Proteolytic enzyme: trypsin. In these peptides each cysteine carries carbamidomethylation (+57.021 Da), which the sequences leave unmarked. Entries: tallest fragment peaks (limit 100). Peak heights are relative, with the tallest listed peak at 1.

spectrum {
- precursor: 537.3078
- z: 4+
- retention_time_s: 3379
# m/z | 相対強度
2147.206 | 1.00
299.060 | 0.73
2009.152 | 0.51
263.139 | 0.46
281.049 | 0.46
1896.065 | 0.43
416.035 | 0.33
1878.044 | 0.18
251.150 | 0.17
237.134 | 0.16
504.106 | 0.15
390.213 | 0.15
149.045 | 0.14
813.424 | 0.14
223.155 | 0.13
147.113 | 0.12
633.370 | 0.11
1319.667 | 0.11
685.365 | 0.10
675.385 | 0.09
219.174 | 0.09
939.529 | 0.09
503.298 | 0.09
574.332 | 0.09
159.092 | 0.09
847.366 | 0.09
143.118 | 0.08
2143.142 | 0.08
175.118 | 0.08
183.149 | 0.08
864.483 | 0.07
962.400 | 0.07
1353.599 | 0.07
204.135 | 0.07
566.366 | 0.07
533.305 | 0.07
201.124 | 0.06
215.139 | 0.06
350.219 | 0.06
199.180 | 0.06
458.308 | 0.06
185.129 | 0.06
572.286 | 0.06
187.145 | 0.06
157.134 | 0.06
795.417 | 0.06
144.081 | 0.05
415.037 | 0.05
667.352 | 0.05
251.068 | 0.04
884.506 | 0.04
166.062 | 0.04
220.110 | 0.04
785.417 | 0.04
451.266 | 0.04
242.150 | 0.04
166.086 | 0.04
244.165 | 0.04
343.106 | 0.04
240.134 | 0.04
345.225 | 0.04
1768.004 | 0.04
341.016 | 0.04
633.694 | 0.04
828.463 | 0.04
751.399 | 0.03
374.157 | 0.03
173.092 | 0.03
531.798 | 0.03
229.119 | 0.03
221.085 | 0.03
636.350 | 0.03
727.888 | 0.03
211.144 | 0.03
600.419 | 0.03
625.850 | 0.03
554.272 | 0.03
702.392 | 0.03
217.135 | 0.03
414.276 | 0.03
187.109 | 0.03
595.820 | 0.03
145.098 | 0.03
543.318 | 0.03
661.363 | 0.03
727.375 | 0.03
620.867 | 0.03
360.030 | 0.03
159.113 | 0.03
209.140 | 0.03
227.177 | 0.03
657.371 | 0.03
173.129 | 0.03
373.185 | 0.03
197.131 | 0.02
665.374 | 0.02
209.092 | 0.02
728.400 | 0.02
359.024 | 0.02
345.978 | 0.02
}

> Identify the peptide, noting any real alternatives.
HLQLAIRNDEELNK(+14.02)LLGR
Confidence: 90%

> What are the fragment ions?
175.118 [y1], 223.155 [a2], 251.150 [b2], 345.225 [y3], 414.276 [y7(2+)], 458.308 [y4], 543.318 [y9(2+)], 595.820 [b10(2+)], 600.419 [y5], 884.506 [y15(2+)], 939.529 [y16-18(2+)], 1319.667 [b11], 1768.004 [y15], 1878.044 [y16-18], 1896.065 [y16], 2009.152 [y17]